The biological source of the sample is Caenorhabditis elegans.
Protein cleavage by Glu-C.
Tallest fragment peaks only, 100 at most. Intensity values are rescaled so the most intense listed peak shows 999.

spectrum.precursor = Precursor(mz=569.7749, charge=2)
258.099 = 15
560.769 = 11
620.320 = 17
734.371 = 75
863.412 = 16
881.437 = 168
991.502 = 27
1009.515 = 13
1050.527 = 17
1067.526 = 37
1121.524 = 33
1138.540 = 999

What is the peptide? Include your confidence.
* AWFNEKSKE (99%)

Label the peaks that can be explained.
881.437 is y(7)+; 734.371 is y(6)+; 1067.526 is y(8)+; 991.502 is b(8)+; 620.320 is y(5)+; 863.412 is b(7)+; 560.769 is precursor-H2O++